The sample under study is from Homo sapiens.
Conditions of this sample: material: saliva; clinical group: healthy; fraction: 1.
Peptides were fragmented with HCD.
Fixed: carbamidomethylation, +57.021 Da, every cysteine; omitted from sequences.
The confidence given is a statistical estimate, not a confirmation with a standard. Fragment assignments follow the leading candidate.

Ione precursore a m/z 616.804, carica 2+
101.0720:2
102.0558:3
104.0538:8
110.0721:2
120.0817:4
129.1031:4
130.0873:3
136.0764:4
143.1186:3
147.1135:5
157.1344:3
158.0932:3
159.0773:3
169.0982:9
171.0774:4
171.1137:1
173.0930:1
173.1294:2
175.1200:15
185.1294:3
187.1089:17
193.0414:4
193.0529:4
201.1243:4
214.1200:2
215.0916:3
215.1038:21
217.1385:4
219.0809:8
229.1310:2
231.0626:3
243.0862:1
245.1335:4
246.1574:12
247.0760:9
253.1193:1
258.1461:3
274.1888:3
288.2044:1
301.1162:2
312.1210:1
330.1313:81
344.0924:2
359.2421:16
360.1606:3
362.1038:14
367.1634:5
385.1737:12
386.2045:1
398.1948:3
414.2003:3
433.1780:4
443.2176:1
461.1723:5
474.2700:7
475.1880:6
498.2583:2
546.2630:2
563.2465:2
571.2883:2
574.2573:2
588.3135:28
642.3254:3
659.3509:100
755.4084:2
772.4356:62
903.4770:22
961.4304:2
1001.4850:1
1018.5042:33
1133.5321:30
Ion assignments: [(175.1200, "y1"), (246.1574, "y2"), (359.2421, "y3"), (474.2700, "y4"), (588.3135, "y5"), (659.3509, "y6"), (772.4356, "y7"), (903.4770, "y8"), (1018.5042, "y9"), (1133.5321, "y10"), (215.1038, "b2"), (330.1313, "b3"), (461.1723, "b4"), (574.2573, "b5"), (158.0932, "y1-NH3"), (229.1310, "y2-NH3"), (571.2883, "y5-NH3"), (642.3254, "y6-NH3"), (755.4084, "y7-NH3"), (1001.4850, "y9-NH3"), (312.1210, "b3-H2O"), (187.1089, "a2"), (433.1780, "a4"), (546.2630, "a5"), (157.1344, "LA-CO internal"), (185.1294, "LA internal"), (217.1385, "ML-CO internal"), (219.0809, "DM-CO internal"), (231.0626, "DD internal"), (245.1335, "ML internal"), (247.0760, "DM internal"), (301.1162, "AND internal"), (360.1606, "DML internal"), (362.1038, "DDM internal"), (414.2003, "LAND internal"), (475.1880, "DDML internal"), (104.0538, "imm(M)")]
Sequence: VDDMLANDIAR (0.99)
Mods: none
Protein: EH domain-containing protein 1 (EHD1, Q9H4M9)
Location: 382-392
Residues whose order the peaks leave open: none